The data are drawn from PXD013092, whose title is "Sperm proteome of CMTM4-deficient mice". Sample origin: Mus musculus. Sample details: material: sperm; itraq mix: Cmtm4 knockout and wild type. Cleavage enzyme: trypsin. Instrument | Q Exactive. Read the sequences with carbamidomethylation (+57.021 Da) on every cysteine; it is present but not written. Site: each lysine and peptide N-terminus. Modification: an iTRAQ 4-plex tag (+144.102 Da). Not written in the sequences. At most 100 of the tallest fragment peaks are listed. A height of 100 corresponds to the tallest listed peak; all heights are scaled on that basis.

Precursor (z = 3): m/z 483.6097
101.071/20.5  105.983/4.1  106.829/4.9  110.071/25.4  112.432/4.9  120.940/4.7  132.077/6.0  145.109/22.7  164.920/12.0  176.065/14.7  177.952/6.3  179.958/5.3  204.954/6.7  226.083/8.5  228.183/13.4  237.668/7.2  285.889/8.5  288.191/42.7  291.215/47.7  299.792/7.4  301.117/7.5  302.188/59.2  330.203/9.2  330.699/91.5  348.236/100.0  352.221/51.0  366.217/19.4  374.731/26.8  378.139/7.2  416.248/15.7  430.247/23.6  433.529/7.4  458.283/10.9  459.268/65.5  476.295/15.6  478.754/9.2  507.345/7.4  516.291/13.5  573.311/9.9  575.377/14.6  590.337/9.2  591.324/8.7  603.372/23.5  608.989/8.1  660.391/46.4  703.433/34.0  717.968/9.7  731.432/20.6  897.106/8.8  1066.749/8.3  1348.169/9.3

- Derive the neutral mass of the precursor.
  It is 1447.807 Da, since (m/z − 1.00728) × 3 gives that value.

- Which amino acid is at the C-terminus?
  Lysine, K.

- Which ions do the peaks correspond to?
  291.215 (y1); 348.236 (y2); 476.295 (y3); 590.337 (y4); 237.668 (b2++); 603.372 (b3); 302.188 (b3++); 660.391 (b4); 330.699 (b4++); 731.432 (b5); 366.217 (b5++); 430.247 (b6++); 458.283 (y3-H2O); 459.268 (y3-NH3); 573.311 (y4-NH3); 478.754 (b7-NH3++); 575.377 (a3); 703.433 (a5); 101.071 (imm Q); 145.109 (tag ion)

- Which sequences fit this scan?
  KGEGAQNQGK
Chance of being right: 99%
Alternative assignments: none found

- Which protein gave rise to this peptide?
  Ribosome-binding protein 1 (Rrbp1, Q99PL5), residues 210 to 219.

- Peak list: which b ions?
  b2, b3, b4, b5 and b6.

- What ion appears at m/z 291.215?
  m/z 291.215 is assigned as y1, that is, the last residue (K), charge 1+.

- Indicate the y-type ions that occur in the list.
  y1, y2, y3 and y4.